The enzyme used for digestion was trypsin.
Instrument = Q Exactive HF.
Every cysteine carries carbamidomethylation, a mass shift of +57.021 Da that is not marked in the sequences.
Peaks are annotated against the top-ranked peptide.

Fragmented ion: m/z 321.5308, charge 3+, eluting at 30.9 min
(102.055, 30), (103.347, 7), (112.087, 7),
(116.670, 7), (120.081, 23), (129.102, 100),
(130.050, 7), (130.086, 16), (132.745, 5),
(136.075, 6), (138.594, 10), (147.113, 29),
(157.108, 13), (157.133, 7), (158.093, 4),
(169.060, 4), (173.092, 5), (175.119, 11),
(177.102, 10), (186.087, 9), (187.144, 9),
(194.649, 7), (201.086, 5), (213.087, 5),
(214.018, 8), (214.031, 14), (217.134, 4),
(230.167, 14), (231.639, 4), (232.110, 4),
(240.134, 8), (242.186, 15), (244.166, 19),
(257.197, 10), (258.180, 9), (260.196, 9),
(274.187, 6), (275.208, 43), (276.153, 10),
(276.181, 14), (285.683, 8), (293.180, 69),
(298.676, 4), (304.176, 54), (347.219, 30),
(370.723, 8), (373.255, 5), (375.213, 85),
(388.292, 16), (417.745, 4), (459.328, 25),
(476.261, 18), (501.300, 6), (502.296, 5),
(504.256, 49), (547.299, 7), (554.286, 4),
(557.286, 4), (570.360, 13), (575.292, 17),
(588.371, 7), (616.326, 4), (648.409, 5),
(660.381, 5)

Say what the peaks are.
147.113 (y1 +K) | 275.208 (y2 +K) | 388.292 (y3 +I) | 194.649 (y3^2+) | 459.328 (y4 +A) | 230.167 (y4^2+) | 588.371 (y5 +E) | 304.176 (b2 +RF) | 375.213 (b3 +A) | 504.256 (b4 +E) | 575.292 (b5 +A) | 129.102 (y1-H2O) | 130.086 (y1-NH3) | 257.197 (y2-H2O) | 258.180 (y2-NH3) | 570.360 (y5-H2O) | 285.683 (y5-H2O^2+) | 557.286 (b5-H2O) | 276.181 (a2) | 347.219 (a3) | 476.261 (a4) | 547.299 (a5) | 173.092 (internal-AE-CO) | 201.086 (internal-AE) | 242.186 (internal-IK) | 102.055 (immonium E) | 112.087 (immonium R-NH3) | 120.081 (immonium F)

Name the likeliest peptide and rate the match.
RFAEAIKK
Confidence: 0.99

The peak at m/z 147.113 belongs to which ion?
You are looking at y1 at m/z 147.113, which corresponds to the last residue (K), charge 1+.

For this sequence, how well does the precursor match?
A theoretical m/z of 321.5309 puts the error at -0.3 ppm.